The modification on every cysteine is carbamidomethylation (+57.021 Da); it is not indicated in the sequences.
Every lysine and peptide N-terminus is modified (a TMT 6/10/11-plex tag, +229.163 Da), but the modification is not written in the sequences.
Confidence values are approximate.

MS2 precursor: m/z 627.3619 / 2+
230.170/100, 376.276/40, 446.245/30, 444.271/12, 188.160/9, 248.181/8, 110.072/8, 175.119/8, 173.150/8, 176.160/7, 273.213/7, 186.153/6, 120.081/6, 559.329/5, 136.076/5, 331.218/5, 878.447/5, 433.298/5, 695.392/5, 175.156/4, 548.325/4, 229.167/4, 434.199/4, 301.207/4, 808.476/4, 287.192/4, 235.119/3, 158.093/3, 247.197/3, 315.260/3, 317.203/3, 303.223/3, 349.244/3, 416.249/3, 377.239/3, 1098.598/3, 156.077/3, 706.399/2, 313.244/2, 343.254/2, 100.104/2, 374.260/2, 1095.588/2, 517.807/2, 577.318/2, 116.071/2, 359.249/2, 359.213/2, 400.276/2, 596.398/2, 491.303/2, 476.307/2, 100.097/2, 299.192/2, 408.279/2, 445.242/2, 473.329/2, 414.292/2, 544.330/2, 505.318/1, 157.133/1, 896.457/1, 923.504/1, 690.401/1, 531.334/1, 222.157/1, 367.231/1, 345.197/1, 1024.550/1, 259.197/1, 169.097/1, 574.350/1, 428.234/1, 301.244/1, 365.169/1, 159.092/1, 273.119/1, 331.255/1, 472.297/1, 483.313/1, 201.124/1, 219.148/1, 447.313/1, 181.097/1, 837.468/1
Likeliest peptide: TDIFGDK (secure, 99%)
Mods: only the fixed ones; Formula: C51[13C]8H94N10[15N]2O17; Calculated monoisotopic mass: 1252.7069 Da; Precursor mass error: +1.9 ppm; Share of listed intensity explained: 53%; Measured neutral mass: 1252.709 Da
Peak assignments: 120.081 (imm(F)); 230.170 (tag ion); 303.223 (a1); 331.218 (b1); 359.249 (y1-NH3); 376.276 (y1); 428.234 (b2-H2O); 446.245 (b2); 491.303 (y2); 531.334 (a3); 548.325 (y3); 559.329 (b3); 695.392 (y4); 706.399 (b4); 808.476 (y5); 878.447 (b6); 923.504 (y6)

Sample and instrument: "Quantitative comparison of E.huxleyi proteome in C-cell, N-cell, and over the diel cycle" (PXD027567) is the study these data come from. Organism of origin: Emiliania huxleyi. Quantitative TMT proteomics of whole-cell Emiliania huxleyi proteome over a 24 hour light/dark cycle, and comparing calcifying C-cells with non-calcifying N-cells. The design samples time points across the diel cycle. The proteins were cleaved with trypsin. Acquired on Q Exactive HF with HCD.